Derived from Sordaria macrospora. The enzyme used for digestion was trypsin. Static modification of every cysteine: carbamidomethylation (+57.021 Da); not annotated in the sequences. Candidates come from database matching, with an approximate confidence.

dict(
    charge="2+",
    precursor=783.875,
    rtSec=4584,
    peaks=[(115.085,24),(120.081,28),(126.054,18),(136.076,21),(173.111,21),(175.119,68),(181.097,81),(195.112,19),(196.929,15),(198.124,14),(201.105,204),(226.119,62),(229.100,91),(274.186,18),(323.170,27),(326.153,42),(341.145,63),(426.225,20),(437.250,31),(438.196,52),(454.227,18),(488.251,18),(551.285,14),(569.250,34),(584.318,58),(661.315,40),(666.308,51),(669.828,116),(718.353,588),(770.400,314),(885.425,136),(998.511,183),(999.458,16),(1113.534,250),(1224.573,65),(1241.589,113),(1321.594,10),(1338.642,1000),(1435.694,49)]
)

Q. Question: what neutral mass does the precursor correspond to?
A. It is 1565.735 Da, since (m/z − 1.00728) × 2 gives that value.

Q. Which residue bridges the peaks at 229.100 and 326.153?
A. Subtraction gives 97.053, which matches the residue mass of proline (P) (97.053).

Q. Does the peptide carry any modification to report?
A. No reportable modification.

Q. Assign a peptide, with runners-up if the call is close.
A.
#1 MPPQDIDWFYVR (prob. 99%)

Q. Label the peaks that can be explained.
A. 175.119 y1 | 274.186 y2 | 437.250 y3 | 584.318 y4 | 770.400 y5 | 885.425 y6 | 998.511 y7 | 1113.534 y8 | 1241.589 y9 | 1338.642 y10 | 669.828 y10^2 | 1435.694 y11 | 718.353 y11^2 | 229.100 b2 | 326.153 b3 | 1224.573 y9-NH3 | 661.315 y10-NH3^2 | 201.105 a2 | 195.112 int PP | 198.124 int PQ-CO | 226.119 int PQ | 323.170 int PPQ | 341.145 int PQD | 438.196 int PPQD | 454.227 int PQDI | 551.285 int PPQDI | 666.308 int PPQDID | 120.081 F immonium | 136.076 Y immonium

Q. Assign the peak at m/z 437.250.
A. The ion at m/z 437.250 is y3, corresponding to the last 3 residues (YVR), charge 1+.

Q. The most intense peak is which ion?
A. The annotation at m/z 1338.642 is y10, which stands for the last 10 residues (PQDIDWFYVR), charge 1+.